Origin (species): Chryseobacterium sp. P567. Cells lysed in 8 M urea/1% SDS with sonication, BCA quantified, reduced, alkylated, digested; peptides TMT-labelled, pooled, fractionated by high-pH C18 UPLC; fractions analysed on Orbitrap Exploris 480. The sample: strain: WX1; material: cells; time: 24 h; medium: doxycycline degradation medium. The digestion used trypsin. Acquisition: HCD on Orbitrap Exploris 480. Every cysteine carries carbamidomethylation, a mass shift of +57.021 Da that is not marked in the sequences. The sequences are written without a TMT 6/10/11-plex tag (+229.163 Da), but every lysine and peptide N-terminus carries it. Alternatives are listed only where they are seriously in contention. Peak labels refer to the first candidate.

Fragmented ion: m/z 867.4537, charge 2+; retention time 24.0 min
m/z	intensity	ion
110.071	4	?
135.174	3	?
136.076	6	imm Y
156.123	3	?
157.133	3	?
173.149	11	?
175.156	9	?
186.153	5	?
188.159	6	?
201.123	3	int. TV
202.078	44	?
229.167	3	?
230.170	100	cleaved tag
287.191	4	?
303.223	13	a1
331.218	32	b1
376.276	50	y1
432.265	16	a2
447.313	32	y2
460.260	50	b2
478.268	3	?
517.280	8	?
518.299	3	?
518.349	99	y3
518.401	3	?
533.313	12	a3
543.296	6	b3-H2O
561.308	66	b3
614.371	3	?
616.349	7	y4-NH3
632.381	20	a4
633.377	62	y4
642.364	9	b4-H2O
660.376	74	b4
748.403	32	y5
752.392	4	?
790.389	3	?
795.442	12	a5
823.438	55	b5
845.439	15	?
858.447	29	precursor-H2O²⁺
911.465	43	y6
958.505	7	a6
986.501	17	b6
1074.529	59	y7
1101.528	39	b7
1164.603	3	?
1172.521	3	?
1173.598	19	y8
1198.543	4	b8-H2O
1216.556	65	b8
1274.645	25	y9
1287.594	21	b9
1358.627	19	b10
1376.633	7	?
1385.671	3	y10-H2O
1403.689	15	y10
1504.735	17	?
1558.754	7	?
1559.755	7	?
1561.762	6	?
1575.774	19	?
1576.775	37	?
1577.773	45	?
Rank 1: TETVYYN(+0.98)DAAK (prob. 0.99)
Mods: deamidation on N7
Formula: C72[13C]8H122N14[15N]2O26
Calculated monoisotopic mass: 1732.8925 Da
Error: +0.2 ppm
Explained intensity: 80%
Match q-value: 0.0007